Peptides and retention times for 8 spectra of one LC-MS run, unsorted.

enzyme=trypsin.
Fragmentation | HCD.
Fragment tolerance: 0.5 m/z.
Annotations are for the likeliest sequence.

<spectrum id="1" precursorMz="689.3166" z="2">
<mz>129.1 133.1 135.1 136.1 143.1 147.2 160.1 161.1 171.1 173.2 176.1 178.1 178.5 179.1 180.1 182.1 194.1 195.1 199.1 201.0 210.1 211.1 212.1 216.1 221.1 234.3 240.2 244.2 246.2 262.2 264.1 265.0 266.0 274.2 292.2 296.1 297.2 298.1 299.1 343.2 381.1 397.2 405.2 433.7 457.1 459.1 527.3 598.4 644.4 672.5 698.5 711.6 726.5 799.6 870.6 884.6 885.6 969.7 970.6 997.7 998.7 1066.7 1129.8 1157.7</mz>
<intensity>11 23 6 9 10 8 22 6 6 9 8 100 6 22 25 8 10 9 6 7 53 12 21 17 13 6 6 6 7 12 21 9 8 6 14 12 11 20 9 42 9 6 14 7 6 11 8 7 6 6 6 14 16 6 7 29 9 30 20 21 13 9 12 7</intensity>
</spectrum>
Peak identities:
m/z 221.1: y2 +MA
m/z 381.1: y3 +C[Carbamidomethyl]
m/z 343.2: b3 +RAD
m/z 527.3: b5 +PS
m/z 598.4: b6 +A
m/z 726.5: b7 +Q
m/z 884.6: b9 +TG
m/z 997.7: b10 +I
m/z 1157.7: b11 +C[Carbamidomethyl]
m/z 210.1: b2-H2O
m/z 129.1: a1
m/z 698.5: a7
m/z 799.6: a8
m/z 885.6: b9 13C
m/z 998.7: b10 13C
Candidate peptides: {"RADPSAQTGIC[Carbamidomethyl]MA": 0.99}
tR = 41.1 min

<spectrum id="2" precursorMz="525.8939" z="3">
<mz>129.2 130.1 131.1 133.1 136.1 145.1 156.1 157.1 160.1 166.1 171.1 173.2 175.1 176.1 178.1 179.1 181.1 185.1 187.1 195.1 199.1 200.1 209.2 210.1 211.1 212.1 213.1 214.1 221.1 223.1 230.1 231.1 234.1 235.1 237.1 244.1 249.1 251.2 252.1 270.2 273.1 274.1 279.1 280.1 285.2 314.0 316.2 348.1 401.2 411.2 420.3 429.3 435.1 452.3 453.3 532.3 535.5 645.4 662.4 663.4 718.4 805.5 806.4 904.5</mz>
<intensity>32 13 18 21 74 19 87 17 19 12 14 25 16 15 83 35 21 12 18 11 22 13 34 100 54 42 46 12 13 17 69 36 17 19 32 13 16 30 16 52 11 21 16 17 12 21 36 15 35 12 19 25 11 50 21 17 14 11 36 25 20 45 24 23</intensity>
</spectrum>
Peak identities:
m/z 156.1: y1 +H
m/z 213.1: y2 +G
m/z 270.2: y3 +G
m/z 401.2: y4 +M
m/z 532.3: y5 +M
m/z 718.4: y7 +GE
m/z 805.5: y8 +S
m/z 904.5: y9 +V
m/z 145.1: b2 +SG
m/z 244.1: b3 +V
m/z 195.1: y2-H2O
m/z 136.1: Imm-Y
m/z 806.4: y8 13C
Candidate peptides: {"SGVYQHVSGEMMGGH": 0.99}
tR = 44.1 min

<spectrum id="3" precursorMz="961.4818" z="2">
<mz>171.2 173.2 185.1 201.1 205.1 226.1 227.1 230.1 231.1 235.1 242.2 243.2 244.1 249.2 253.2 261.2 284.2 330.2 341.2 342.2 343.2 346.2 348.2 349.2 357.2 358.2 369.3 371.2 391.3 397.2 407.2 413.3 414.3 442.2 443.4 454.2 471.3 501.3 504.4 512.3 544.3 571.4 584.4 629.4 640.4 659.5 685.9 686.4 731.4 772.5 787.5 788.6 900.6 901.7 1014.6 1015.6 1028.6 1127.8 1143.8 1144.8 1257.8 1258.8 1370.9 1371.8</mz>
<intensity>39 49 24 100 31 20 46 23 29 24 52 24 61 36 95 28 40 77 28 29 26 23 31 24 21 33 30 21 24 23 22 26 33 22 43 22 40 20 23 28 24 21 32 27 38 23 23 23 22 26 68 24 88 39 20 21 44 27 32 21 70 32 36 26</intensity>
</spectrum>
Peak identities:
m/z 253.2: y2 +FS
m/z 244.1: b2 +KD
m/z 341.2: b3 +P
m/z 640.4: b6 +EGL
m/z 787.5: b7 +F
m/z 900.6: b8 +L
m/z 1028.6: b9 +Q
m/z 1143.8: b10 +D
m/z 1257.8: b11 +N
m/z 1370.9: b12 +I
m/z 685.9: b12(2+)
m/z 235.1: y2-H2O
m/z 226.1: b2-H2O
m/z 442.2: a4
m/z 788.6: b7 13C
m/z 901.7: b8 13C
m/z 1144.8: b10 13C
m/z 1258.8: b11 13C
m/z 1371.8: b12 13C
Candidate peptides: {"KDPEGLFLQDNIVAEFS": 0.99}
tR = 95.3 min

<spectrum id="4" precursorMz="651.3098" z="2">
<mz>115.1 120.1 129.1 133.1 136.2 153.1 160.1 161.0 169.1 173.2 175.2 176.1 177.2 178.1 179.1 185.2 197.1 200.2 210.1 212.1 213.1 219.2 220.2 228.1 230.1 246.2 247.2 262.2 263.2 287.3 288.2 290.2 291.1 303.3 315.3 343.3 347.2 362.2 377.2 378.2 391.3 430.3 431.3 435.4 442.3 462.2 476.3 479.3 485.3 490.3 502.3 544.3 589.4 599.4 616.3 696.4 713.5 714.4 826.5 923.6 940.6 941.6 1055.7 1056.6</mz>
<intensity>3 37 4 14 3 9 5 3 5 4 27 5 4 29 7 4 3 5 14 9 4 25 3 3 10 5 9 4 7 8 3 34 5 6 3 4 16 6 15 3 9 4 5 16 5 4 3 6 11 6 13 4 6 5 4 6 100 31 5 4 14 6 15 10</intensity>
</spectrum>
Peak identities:
m/z 175.2: y1 +R
m/z 290.2: y2 +D
m/z 502.3: y4 +PD
m/z 616.3: y5 +N
m/z 713.5: y6 +P
m/z 826.5: y7 +L
m/z 940.6: y8 +N
m/z 1055.7: y9 +D
m/z 247.2: b2 +VF
m/z 362.2: b3 +D
m/z 476.3: b4 +N
m/z 589.4: b5 +L
m/z 485.3: y4-NH3
m/z 599.4: y5-NH3
m/z 696.4: y6-NH3
m/z 923.6: y8-NH3
m/z 219.2: a2
m/z 120.1: Imm-F
m/z 714.4: y6 13C
m/z 941.6: y8 13C
m/z 1056.6: y9 13C
Candidate peptides: {"VFDNLPNPDDR": 0.99}
tR = 51.9 min

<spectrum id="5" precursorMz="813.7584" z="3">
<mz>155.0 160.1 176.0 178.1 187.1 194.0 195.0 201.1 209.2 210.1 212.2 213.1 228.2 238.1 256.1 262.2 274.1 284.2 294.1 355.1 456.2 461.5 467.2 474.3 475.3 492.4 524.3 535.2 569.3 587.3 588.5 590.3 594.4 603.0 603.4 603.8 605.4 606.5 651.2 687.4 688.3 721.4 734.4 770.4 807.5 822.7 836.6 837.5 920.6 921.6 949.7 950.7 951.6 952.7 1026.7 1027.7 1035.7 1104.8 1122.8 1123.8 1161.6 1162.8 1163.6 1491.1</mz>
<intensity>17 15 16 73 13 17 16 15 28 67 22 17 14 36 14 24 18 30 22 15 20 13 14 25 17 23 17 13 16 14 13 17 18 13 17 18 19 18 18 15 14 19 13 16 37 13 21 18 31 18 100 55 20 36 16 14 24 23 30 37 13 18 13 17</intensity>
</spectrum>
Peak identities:
m/z 284.2: y2 +HK
m/z 355.1: y3 +A
m/z 492.4: y4 +H
m/z 605.4: y5 +L
m/z 807.5: y7 +SD
m/z 920.6: y8 +L
m/z 1035.7: y9 +D
m/z 1122.8: y10 +S
m/z 721.4: b7
m/z 836.6: b8 +D
m/z 949.7: b9 +L
m/z 603.0: b12(2+) +PGT
m/z 474.3: y4-H2O
m/z 921.6: y8 13C
m/z 950.7: b9 13C
Candidate peptides: {"KAVGHLDDLPGTLSDLSDLHAHK": 0.99}
tR = 66.0 min

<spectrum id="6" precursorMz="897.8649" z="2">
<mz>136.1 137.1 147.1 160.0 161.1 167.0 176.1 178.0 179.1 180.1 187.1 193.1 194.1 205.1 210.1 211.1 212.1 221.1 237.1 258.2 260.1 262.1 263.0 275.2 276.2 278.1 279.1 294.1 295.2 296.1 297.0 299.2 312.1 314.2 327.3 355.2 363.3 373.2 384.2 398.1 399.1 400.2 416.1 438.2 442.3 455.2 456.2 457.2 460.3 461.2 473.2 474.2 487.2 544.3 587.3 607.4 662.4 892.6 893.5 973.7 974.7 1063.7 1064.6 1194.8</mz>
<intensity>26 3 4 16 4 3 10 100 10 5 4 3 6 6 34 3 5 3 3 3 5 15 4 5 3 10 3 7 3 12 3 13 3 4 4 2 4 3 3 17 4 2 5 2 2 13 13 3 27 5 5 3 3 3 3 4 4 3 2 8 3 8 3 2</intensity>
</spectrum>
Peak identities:
m/z 147.1: y1 +K
m/z 363.3: y3 +SE
m/z 460.3: y4 +P
m/z 607.4: y5 +F
m/z 327.3: b2 +YY
m/z 384.2: b3 +G
m/z 258.2: y2-H2O
m/z 299.2: a2
m/z 461.2: y4 13C
Candidate peptides: {"YYGGC[Carbamidomethyl]MGNGNNFPSEK": 0.99}
tR = 46.5 min

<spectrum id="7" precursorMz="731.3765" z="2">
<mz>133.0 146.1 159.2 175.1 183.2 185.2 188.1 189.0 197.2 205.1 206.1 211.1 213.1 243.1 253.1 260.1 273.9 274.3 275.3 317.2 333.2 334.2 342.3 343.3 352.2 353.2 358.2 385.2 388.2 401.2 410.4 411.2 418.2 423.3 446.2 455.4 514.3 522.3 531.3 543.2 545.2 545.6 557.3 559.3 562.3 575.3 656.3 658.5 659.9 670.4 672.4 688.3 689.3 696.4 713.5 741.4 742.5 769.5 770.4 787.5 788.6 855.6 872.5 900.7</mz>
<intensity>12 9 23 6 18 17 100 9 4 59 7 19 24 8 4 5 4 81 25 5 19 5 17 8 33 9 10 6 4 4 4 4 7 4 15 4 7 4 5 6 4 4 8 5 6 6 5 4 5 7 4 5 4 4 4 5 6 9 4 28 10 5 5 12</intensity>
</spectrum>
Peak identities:
m/z 205.1: y1 +W
m/z 352.2: y2 +F
m/z 562.3: y4 +PI
m/z 213.1: b2 +VL
m/z 342.3: b3 +E
m/z 455.4: b4 +L
m/z 672.4: b6 +C[Carbamidomethyl]G
m/z 787.5: b7 +D
m/z 900.7: b8 +L
m/z 188.1: y1-NH3
m/z 769.5: b7-H2O
m/z 185.2: a2
m/z 159.2: Imm-W
m/z 353.2: y2 13C
m/z 770.4: b7-H2O 13C
m/z 788.6: b7 13C
Candidate peptides: {"VLELC[Carbamidomethyl]GDLPIFW": 0.99}
tR = 112.0 min

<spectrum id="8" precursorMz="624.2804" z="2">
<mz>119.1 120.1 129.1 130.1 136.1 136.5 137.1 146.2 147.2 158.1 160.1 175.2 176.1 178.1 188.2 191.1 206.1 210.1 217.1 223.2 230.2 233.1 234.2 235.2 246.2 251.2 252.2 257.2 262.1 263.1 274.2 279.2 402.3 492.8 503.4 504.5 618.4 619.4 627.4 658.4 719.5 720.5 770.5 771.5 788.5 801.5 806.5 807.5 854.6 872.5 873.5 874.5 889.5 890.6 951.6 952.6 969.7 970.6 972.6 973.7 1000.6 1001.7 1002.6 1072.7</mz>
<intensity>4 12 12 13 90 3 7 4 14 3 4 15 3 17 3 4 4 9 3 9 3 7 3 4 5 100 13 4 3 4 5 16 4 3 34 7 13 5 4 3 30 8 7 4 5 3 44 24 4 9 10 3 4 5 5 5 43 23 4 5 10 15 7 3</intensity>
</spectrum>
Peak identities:
m/z 175.2: y1 +R
m/z 274.2: y2 +V
m/z 402.3: y3 +Q
m/z 503.4: y4 +T
m/z 618.4: y5 +D
m/z 719.5: y6 +T
m/z 806.5: y7 +S
m/z 969.7: y8 +Y
m/z 279.2: b2 +DY
m/z 158.1: y1-NH3
m/z 257.2: y2-NH3
m/z 788.5: y7-H2O
m/z 951.6: y8-H2O
m/z 952.6: y8-NH3
m/z 251.2: a2
m/z 136.1: Imm-Y
m/z 504.5: y4 13C
m/z 619.4: y5 13C
m/z 720.5: y6 13C
m/z 807.5: y7 13C
m/z 970.6: y8 13C
Candidate peptides: {"DYYSTDTQVR": 0.99}
tR = 35.0 min